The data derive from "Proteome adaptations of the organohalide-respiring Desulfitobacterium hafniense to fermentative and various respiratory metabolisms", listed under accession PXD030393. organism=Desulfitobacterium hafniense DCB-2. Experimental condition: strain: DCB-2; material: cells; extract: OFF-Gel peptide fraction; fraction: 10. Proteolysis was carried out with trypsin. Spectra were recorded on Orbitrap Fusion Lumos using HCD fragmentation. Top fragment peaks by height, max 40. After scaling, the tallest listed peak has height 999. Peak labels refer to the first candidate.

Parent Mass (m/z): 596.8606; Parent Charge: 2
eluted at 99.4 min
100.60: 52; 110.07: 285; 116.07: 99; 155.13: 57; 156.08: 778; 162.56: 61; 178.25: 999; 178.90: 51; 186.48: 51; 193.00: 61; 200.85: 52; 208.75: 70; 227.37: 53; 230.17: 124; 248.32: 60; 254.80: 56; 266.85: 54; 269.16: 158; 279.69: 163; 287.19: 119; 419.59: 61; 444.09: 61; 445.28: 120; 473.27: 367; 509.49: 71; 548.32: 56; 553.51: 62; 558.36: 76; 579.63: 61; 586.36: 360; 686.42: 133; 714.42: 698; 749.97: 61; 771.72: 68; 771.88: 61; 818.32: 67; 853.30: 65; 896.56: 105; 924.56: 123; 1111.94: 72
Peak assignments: [(156.08, "y1 +H"), (269.16, "y2 +I"), (287.19, "b1 +[TMT6plex]-G"), (473.27, "b2 +W"), (586.36, "b3 +I"), (714.42, "b4 +Q"), (924.56, "b6 +PL"), (445.28, "a2"), (558.36, "a3"), (686.42, "a4"), (896.56, "a6"), (110.07, "Imm-H"), (230.17, "whole tag")]
Peptide matches: {"[TMT6plex]-GWIQPLIH": "99%"}
Chemical formula: C55[13C]4H90N13[15N]O12
Calculated mass: 1191.6967 Da
Mass error: +8.3 ppm
Matched intensity: 56%
Cleavages seen: 6 of 7
Organism: Desulfitobacterium hafniense